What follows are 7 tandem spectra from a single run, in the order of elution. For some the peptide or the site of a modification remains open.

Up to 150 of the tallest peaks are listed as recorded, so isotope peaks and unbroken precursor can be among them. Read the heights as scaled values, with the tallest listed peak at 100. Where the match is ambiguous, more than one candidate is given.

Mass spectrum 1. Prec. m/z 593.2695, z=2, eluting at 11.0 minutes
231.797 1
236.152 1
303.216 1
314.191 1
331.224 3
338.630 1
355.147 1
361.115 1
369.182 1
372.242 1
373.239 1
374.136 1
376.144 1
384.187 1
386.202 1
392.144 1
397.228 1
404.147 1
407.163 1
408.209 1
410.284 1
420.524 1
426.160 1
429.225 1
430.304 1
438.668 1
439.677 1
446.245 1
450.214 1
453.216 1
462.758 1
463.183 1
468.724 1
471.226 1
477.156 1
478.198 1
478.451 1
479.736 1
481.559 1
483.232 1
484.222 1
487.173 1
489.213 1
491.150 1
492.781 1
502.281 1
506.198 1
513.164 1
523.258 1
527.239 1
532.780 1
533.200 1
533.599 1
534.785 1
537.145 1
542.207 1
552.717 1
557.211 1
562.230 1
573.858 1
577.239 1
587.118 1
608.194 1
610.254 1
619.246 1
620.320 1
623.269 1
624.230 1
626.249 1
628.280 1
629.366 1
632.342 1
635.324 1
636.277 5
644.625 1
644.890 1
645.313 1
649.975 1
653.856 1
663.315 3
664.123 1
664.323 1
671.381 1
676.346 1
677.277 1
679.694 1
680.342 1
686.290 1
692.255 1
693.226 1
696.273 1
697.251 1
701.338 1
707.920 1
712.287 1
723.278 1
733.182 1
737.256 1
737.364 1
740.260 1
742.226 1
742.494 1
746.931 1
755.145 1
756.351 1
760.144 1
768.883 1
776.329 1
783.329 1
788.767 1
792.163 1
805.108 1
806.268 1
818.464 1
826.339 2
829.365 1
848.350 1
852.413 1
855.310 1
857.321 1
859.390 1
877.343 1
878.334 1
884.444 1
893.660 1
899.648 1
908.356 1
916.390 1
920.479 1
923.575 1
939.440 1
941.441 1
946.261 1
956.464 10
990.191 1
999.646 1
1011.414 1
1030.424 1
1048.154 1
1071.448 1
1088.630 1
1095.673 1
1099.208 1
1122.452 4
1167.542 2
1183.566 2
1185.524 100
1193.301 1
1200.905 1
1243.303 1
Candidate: GGDLM(diox)AYDRR (prob. 40%)
Fragment matches: y2-NH3 (314.191) | y2 (331.224) | y3-NH3 (429.225) | y3 (446.245) | a5 (478.198) | b5 (506.198) | y8-H2O 2+ (527.239) | b6 (577.239) | y5-NH3 (663.315) | y5-NH3 13C (664.323) | y5 (680.342) | y6-NH3 (826.339) | b8 (855.310) | y7-NH3 (939.440) | y7 (956.464) | b9 (1011.414) | prec (1185.524)

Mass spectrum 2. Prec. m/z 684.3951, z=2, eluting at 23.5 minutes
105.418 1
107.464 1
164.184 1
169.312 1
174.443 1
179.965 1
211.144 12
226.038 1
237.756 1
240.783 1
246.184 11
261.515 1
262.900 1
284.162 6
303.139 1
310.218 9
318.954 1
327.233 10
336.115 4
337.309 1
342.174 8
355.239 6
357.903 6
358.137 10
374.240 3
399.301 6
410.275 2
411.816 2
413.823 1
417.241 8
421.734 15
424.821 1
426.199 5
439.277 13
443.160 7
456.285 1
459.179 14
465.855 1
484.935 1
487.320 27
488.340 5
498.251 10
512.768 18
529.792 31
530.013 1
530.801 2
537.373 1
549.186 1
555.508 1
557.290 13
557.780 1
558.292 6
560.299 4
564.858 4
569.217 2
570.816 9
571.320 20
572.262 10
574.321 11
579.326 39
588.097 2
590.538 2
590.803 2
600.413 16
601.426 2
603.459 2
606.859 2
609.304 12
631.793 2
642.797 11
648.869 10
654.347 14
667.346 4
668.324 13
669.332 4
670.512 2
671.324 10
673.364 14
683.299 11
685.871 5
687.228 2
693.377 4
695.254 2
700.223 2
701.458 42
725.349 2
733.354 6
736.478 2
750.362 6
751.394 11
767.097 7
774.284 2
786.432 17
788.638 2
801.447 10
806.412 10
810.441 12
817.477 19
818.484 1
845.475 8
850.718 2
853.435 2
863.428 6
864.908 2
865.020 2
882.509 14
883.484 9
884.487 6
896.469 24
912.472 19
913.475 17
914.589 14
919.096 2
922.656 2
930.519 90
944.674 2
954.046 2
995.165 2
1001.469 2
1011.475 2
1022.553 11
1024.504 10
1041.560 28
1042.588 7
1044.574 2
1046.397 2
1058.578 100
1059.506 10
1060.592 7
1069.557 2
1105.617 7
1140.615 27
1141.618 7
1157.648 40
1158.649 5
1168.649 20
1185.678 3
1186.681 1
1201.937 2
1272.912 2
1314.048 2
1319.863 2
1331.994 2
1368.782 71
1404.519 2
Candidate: (+26)-ALVQNDTLLQVK (prob. 75%)
Fragment matches: b2 (211.144) | y2 (246.184) | b3 (310.218) | int(VQN) (342.174) | int(QND) (358.137) | y3 (374.240) | int(TLLQ) (456.285) | y4 (487.320) | y9 2+ (529.792) | y10-NH3 2+ (570.816) | y10 2+ (579.326) | y5 (600.413) | b6 (667.346) | y6 (701.458) | y8 (930.519) | y9-NH3 (1041.560) | y9 (1058.578) | y10-NH3 (1140.615) | y10-NH3 13C (1141.618) | y10 (1157.648) | y10 13C (1158.649)

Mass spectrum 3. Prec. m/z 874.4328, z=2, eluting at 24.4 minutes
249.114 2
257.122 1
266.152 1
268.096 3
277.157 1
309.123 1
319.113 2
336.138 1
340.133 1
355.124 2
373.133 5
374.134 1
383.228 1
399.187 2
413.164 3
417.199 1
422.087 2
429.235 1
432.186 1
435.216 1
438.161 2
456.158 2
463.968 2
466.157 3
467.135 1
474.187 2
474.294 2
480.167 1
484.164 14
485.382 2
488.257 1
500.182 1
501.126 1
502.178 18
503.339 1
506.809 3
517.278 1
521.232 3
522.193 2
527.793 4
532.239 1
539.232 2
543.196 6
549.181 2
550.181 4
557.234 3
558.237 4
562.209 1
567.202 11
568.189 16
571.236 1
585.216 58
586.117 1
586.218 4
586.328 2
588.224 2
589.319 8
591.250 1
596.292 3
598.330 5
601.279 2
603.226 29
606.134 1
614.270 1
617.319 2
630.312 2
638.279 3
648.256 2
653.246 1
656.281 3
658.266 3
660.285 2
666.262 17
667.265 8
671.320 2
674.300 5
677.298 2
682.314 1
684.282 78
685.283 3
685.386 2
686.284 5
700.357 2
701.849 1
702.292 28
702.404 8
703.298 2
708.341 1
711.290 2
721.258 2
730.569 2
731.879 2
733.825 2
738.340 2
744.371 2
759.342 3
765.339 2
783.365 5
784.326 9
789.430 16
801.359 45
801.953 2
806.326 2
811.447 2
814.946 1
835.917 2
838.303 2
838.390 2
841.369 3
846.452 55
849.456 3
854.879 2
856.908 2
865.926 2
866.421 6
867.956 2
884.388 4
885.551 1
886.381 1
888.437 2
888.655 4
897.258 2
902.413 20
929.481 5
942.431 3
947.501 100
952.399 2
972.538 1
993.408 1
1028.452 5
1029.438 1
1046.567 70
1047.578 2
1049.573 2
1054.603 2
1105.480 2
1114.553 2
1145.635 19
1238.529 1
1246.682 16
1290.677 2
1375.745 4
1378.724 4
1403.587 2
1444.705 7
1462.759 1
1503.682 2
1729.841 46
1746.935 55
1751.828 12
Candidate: (ac)-ENSETVVTGSLDDLVK (prob. 85%)
Fragment matches: b2-H2O (268.096) | b3-H2O (355.124) | b3 (373.133) | b3 13C (374.134) | int(SETV) (417.199) | int(ETVV) (429.235) | y4 (474.294) | b4-H2O (484.164) | b4 (502.178) | b5-H2O (585.216) | b5-H2O 13C (586.218) | y5 (589.319) | b5 (603.226) | a6 (674.300) | b6-H2O (684.282) | b6-H2O 13C (685.283) | y6-NH3 (685.386) | b6 (702.292) | y6 (702.404) | b6 13C (703.298) | y14 2+ (731.879) | b7-NH3 (784.326) | y7 (789.430) | b7 (801.359) | y8 (846.452) | prec-NH3 2+ (865.926) | b8-H2O (884.388) | b8 (902.413) | y9-H2O (929.481) | y9 (947.501) | b10-H2O (1028.452) | b10-NH3 (1029.438) | y10 (1046.567) | y10 13C (1047.578) | y11 (1145.635) | y12 (1246.682) | y13 (1375.745) | y14 (1462.759)

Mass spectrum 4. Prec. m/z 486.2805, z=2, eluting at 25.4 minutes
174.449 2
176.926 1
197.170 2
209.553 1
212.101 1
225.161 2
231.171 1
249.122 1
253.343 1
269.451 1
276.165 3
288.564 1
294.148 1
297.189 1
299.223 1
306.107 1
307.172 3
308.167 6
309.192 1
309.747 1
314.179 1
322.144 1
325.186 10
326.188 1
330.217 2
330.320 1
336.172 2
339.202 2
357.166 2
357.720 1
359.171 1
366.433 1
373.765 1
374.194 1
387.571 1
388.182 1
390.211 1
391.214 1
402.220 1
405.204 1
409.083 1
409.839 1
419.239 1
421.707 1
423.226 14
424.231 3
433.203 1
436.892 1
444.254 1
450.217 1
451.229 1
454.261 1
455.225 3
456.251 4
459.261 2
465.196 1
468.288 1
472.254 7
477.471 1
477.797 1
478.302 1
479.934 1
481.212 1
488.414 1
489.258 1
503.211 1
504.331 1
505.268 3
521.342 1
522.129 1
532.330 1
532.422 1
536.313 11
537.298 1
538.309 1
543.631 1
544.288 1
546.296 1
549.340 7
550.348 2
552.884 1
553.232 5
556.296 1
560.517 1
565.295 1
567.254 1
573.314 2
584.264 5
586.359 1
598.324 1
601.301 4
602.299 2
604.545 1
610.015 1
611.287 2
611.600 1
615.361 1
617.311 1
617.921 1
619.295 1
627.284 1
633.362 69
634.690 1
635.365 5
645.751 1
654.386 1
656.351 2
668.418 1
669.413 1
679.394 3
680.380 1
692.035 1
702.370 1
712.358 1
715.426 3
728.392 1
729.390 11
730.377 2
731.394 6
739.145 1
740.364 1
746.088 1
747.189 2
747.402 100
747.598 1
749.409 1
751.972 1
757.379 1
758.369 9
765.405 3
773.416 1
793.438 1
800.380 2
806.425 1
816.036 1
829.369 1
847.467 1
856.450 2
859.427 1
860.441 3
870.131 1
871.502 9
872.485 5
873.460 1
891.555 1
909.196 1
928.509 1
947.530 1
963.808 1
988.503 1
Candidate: (+26)-VVNPLFEK (prob. 50%)
Fragment matches: b2 (225.161) | int(NPL) (325.186) | int(NPL) 13C (326.188) | b3 (339.202) | y3 (423.226) | y3 13C (424.231) | int(NPLF) (472.254) | a5 (521.342) | y4 (536.313) | b5 (549.340) | b5 13C (550.348) | y5-H2O (615.361) | y5 (633.362) | b6-NH3 (679.394) | y6-H2O (729.390) | y6-NH3 (730.377) | y6 (747.402)

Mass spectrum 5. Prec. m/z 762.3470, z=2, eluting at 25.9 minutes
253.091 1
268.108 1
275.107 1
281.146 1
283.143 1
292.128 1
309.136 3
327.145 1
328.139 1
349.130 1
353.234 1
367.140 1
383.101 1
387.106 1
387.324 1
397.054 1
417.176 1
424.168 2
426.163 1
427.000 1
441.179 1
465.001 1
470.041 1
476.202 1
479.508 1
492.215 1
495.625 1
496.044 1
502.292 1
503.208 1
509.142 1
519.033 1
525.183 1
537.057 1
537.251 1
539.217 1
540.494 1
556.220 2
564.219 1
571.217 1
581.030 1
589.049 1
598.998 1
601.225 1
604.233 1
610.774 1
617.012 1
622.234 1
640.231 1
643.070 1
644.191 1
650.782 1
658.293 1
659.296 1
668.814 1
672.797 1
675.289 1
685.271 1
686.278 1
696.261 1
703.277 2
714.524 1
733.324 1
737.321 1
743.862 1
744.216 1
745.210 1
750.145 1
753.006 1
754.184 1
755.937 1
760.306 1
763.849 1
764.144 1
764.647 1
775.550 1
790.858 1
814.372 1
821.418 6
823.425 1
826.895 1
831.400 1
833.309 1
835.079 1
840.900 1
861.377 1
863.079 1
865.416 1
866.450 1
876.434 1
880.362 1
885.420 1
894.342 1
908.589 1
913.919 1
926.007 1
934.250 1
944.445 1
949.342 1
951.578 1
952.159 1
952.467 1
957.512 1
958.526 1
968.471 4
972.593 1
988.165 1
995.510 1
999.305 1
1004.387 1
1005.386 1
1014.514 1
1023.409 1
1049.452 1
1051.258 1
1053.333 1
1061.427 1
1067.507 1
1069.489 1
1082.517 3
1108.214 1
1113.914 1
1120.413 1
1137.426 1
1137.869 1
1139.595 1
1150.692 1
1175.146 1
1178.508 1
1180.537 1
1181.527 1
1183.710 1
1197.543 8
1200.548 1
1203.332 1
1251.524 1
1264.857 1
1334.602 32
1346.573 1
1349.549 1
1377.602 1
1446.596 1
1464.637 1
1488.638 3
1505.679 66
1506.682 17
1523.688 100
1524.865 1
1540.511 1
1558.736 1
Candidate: (ac)-FHDNFGFDDLVR (prob. 85%)
Fragment matches: b2-H2O (309.136) | b2 (327.145) | b3-H2O (424.168) | y4 (502.292) | b4 (556.220) | y11-NH3 2+ (659.296) | b11 2+ (675.289) | b5-H2O (685.271) | b5-H2O 13C (686.278) | b5 (703.277) | b6 (760.306) | y7 (821.418) | y8 (968.471) | b8-H2O (1004.387) | b8-H2O 13C (1005.386) | y9 (1082.517) | b9-NH3 (1120.413) | b9 (1137.426) | y10-NH3 (1180.537) | y10 (1197.543) | y11 (1334.602) | b11 (1349.549) | prec (1523.688)

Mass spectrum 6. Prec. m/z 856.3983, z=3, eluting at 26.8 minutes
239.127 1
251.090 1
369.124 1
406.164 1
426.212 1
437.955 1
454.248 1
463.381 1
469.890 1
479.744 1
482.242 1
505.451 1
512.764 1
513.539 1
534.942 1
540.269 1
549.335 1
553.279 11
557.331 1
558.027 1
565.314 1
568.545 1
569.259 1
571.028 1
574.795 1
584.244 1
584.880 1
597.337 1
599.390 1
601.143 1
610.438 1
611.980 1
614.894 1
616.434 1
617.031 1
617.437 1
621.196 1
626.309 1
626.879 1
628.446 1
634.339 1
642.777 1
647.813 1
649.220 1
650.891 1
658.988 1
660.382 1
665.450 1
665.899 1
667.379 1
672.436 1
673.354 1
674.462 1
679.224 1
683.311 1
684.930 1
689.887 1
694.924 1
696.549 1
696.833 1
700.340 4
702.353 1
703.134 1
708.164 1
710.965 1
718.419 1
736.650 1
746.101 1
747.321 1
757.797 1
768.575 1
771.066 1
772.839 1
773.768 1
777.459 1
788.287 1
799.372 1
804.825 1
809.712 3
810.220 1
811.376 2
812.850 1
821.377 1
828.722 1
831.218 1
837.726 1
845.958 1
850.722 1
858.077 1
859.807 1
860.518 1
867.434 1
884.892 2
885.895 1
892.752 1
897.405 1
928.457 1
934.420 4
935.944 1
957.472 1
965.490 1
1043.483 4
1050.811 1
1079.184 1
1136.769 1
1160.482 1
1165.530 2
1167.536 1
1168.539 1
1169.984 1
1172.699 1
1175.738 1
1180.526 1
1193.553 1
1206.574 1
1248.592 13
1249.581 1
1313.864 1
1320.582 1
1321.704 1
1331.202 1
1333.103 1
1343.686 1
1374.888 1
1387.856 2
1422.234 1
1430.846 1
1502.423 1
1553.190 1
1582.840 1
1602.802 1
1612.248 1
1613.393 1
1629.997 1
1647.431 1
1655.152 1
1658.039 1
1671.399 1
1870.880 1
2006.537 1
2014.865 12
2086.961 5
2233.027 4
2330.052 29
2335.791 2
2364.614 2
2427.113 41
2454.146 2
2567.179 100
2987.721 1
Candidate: (+26)-GGPPFAFVEFEDPRDAEDAVYGR (prob. 35%)
Fragment matches: y4-NH3 2+ (239.127) | b5 (482.242) | b6 (553.279) | y5 (565.314) | b7 (700.340) | y21 3+ (809.712) | y14-H2O 2+ (811.376) | y22 3+ (828.722) | prec-NH3 3+ (850.722) | y15 2+ (884.892) | b9 (928.457) | y16 2+ (934.420) | y18 2+ (1043.483) | y20 2+ (1165.530) | y11 (1248.592) | y17 (2014.865) | y19 (2233.027) | y20 (2330.052) | y21 (2427.113) | prec (2567.179)

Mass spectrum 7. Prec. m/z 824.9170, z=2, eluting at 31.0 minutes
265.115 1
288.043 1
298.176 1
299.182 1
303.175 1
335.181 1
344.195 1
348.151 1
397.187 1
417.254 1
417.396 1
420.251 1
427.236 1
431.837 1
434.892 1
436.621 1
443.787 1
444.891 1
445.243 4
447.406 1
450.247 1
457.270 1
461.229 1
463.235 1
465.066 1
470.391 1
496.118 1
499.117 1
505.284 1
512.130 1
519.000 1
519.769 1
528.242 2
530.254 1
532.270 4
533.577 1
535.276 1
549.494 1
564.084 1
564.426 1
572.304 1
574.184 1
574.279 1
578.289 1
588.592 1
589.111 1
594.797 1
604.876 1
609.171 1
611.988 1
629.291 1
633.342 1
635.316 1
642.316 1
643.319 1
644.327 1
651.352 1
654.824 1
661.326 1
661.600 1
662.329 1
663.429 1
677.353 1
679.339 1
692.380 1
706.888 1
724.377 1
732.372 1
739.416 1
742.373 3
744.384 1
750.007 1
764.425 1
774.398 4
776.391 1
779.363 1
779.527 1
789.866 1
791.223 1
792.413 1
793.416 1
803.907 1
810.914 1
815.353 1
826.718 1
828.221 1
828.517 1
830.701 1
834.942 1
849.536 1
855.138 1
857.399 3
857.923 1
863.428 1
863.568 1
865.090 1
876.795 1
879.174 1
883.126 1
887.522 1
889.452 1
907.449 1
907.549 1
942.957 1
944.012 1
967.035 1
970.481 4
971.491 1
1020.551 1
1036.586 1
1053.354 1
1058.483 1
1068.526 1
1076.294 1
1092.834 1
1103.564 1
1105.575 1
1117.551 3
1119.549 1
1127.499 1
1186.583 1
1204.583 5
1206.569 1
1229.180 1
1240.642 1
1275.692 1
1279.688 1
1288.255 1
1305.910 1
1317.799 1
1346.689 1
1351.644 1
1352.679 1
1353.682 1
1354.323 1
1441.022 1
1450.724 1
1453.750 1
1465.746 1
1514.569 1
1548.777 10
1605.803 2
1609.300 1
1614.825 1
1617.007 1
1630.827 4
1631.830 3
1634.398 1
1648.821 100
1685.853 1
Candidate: TPVFSFLDLTYW(diox)K (prob. 90%)
Fragment matches: b3 (298.176) | b3 13C (299.182) | int(PVF) (344.195) | y2-NH3 (348.151) | b4-H2O (427.236) | b4 (445.243) | y3 (528.242) | b5 (532.270) | y4 (629.291) | b6-H2O (661.326) | b6-H2O 13C (662.329) | b6 (679.339) | y5 (742.373) | y12 2+ (774.398) | y6 (857.399) | b8-H2O (889.452) | b8 (907.449) | y7 (970.481) | y7 13C (971.491) | b10-H2O (1103.564) | y8 (1117.551) | y9-H2O (1186.583) | y9 (1204.583) | y10 (1351.644) | y11 (1450.724) | prec (1648.821)

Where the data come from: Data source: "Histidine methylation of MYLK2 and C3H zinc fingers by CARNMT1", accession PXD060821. Species listed for the study: Caenorhabditis elegans and Homo sapiens. The study characterises CARNMT1 as a protein histidine methyltransferase and identifies its cellular substrates. Extracts, subcellular fractions and GFP-Trap purified RNF113A-GFP from wild-type and CARNMT1 knockout HEK293-derived Flp-In T-REx cells were analysed by protein mass spectrometry to find histidine methylation present in wild type but missing in knockout cells. Recorded for this sample: strain: Flp-In T-REx 293 (HEK293-derived). Protease for the digest: trypsin. Mass spectrometer: timsTOF Pro.